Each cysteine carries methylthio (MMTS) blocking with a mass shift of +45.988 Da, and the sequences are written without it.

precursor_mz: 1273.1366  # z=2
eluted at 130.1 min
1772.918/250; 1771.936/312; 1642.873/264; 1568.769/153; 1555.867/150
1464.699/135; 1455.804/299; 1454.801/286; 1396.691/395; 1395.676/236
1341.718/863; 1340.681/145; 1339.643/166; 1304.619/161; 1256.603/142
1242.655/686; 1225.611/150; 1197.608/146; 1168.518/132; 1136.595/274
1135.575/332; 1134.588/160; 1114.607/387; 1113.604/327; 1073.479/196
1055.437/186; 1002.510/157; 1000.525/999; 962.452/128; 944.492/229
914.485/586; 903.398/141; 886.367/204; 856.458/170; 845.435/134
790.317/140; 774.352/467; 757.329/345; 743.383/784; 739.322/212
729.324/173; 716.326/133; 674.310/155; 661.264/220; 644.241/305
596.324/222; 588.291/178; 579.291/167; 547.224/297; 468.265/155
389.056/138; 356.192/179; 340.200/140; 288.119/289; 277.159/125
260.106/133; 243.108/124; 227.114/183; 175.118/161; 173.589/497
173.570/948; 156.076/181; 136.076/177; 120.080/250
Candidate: ADTMQNIESTIVELGSIFQQLAH (confidence 99%)
Formula: C110H177N29O38S
Calculated monoisotopic mass: 2544.2530 Da
Cleavages seen: 18 of 22
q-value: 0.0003
Precursor neutral mass: 2544.259 Da
Termini: one end was not made by the enzyme
Stretches of unproven order: A1-T3, M4-Q5, G15-S16
Fragment ions: [(156.076, "y1 +H"), (227.114, "y2 +A"), (340.200, "y3 +L"), (468.265, "y4 +Q"), (596.324, "y5 +Q"), (743.383, "y6 +F"), (856.458, "y7 +I"), (1000.525, "y9 +GS"), (1113.604, "y10 +L"), (1242.655, "y11 +E"), (1341.718, "y12 +V"), (1454.801, "y13 +I"), (1555.867, "y14 +T"), (1642.873, "y15 +S"), (1771.936, "y16 +E"), (288.119, "b3 +ADT"), (547.224, "b5 +MQ"), (661.264, "b6 +N"), (774.352, "b7 +I"), (903.398, "b8 +E"), (579.291, "y5-NH3"), (1225.611, "y11-NH3"), (644.241, "b6-NH3"), (757.329, "b7-NH3"), (886.367, "b8-NH3"), (243.108, "QN internal"), (260.106, "MQ internal"), (356.192, "QNI internal"), (120.080, "imm(F)"), (1114.607, "y10 isotope"), (1455.804, "y13 isotope")]

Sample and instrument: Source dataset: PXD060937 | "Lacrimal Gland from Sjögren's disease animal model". Origin (species): Mus musculus. Cleaved with trypsin. Instrument used: Orbitrap Fusion ETD. Fragmentation used: HCD.